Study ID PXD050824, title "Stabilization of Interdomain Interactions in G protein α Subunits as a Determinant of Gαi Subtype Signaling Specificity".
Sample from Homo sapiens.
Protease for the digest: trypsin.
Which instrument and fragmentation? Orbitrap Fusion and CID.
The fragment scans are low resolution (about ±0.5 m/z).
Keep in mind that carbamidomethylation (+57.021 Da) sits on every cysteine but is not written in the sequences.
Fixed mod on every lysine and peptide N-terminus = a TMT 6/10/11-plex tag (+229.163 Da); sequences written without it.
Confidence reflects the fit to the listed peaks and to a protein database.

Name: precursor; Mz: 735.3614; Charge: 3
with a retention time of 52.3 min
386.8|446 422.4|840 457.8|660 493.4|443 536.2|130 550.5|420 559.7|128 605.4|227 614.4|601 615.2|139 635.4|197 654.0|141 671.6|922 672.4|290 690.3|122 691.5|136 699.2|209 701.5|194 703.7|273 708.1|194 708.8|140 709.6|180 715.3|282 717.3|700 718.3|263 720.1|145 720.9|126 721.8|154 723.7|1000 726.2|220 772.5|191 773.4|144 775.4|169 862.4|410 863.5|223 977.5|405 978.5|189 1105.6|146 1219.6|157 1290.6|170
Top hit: QYNHAAANQN[Deamidated]SNATSNIR [95%]
Precursor mass error: +2.5 ppm
From protein: USP6 N-terminal-like protein (USP6NL, Q92738)
Species: Homo sapiens
Residues whose order the peaks leave open: Q1-N3, N12-R18
Labelled peaks:
386.8|446 [b4++] 422.4|840 [b5++] 457.8|660 [b6++] 493.4|443 [a2 or b7++] 536.2|130 [unknown] 550.5|420 [b8++] 559.7|128 [unknown] 605.4|227 [b9-H2O++] 614.4|601 [b9++] 615.2|139 [unknown] 635.4|197 [b3] 654.0|141 [unknown] 671.6|922 [b10++] 672.4|290 [unknown] 690.3|122 [unknown] 691.5|136 [unknown] 699.2|209 [unknown] 701.5|194 [unknown] 703.7|273 [unknown] 708.1|194 [unknown] 708.8|140 [unknown] 709.6|180 [unknown] 715.3|282 [b11++] 717.3|700 [y14++] 718.3|263 [unknown] 720.1|145 [unknown] 720.9|126 [unknown] 721.8|154 [unknown] 723.7|1000 [unknown] 726.2|220 [unknown] 772.5|191 [b12++ or b4] 773.4|144 [unknown] 775.4|169 [y7] 862.4|410 [y8] 863.5|223 [y8 isotope] 977.5|405 [y9] 978.5|189 [y9 isotope] 1105.6|146 [y10] 1219.6|157 [y11] 1290.6|170 [y12]